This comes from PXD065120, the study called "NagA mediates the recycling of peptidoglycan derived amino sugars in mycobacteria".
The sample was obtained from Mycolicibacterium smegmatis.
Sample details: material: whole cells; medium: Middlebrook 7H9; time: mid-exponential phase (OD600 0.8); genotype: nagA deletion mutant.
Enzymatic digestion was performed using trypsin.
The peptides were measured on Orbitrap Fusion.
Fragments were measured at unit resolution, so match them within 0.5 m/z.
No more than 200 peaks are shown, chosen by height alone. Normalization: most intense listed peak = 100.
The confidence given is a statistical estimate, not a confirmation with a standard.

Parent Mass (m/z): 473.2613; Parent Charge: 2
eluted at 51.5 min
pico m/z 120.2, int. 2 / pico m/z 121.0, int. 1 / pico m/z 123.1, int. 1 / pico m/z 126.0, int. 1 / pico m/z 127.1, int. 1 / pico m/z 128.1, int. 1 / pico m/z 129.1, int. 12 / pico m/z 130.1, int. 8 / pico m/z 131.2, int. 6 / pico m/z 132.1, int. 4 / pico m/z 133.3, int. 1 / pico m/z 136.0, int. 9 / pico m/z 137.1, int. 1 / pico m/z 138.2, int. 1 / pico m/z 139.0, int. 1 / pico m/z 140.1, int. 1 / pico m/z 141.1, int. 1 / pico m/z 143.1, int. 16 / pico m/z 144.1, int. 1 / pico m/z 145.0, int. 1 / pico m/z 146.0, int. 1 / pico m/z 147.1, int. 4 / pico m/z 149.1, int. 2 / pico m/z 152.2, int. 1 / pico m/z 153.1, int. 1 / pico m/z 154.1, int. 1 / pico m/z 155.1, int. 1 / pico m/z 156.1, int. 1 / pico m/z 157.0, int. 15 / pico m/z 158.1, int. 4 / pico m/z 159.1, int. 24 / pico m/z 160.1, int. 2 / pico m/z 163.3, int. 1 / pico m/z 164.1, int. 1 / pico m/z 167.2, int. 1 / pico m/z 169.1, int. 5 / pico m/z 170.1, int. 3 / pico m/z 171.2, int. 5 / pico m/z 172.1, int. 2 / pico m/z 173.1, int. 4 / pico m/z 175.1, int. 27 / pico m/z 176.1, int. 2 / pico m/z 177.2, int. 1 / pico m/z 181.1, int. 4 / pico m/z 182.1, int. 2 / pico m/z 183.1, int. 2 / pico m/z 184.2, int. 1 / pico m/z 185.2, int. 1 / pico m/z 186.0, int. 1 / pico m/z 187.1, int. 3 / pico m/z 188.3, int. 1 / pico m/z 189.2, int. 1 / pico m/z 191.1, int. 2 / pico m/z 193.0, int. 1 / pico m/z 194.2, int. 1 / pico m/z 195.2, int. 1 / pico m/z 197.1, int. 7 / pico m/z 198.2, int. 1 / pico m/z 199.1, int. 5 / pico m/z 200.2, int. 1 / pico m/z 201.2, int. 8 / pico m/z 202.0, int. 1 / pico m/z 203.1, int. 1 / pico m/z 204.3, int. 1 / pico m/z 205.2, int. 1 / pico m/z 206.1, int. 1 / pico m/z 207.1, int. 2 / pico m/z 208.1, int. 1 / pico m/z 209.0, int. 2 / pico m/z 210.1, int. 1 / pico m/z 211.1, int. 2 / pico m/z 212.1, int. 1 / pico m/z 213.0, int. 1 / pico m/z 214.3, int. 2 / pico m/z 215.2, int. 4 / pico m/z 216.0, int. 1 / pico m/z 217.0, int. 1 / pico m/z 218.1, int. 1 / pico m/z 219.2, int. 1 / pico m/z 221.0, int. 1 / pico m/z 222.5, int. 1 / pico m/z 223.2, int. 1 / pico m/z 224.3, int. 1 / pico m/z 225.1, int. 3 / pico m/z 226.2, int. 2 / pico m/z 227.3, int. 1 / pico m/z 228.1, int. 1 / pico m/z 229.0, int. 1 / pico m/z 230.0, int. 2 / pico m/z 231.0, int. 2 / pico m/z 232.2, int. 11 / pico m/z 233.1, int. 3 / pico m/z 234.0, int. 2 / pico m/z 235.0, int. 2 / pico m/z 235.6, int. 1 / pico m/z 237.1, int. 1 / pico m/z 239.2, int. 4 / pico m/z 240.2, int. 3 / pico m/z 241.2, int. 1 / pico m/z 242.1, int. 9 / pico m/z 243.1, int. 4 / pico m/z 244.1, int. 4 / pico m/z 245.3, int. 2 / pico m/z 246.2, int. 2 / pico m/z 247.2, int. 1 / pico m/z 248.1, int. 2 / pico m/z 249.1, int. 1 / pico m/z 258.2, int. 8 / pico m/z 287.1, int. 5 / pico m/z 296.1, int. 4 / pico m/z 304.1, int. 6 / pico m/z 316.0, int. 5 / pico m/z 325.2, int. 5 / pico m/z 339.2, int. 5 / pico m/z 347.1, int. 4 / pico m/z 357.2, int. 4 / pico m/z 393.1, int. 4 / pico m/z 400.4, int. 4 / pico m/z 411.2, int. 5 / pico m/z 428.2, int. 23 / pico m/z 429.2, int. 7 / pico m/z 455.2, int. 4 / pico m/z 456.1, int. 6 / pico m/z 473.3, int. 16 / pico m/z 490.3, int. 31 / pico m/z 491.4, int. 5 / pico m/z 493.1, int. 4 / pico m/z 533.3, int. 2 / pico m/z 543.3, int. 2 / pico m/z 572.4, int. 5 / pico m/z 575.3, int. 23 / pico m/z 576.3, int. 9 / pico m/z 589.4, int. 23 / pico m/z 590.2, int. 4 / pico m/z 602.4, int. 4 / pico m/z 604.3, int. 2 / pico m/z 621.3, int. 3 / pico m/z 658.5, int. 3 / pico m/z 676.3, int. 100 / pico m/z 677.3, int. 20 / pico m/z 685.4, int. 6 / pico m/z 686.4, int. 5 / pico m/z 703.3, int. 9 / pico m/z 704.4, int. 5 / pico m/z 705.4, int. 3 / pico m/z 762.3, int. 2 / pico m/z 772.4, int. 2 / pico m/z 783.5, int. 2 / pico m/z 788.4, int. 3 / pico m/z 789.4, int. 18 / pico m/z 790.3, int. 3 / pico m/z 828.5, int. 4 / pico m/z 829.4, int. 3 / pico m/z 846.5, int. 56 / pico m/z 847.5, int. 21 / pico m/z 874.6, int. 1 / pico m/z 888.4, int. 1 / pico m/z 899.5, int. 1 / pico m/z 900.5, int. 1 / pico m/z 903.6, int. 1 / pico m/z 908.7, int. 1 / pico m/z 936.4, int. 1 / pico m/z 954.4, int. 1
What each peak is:
y1 +R 175.1
y2 +E 304.1
y3 +W 490.3
y4 +V 589.4
y5 +S 676.3
y6 +I 789.4
y7 +G 846.5
b2 +VG 157.0
b4 +IS 357.2
y7-H2O 828.5
b4-H2O 339.2
a2 129.1
a3 242.1
a5 428.2
imm W 159.1
y3 isotope 491.4
y4 isotope 590.2
y5 isotope 677.3
y6 isotope 790.3
y7 isotope 847.5
Likeliest peptide: VGISVWER
Chance of being right: 99%
Formula: C43H68N12O12
Monoisotopic mass: 944.5080 Da
Precursor error: +0.1 ppm
Matched intensity: 51%
Backbone bonds with an ion: 7 of 7
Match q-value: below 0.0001
From protein: Pyridoxamine 5'-phosphate oxidase family protein (MSMEG_0048, A0QNH8)
Precursor neutral mass: 944.508 Da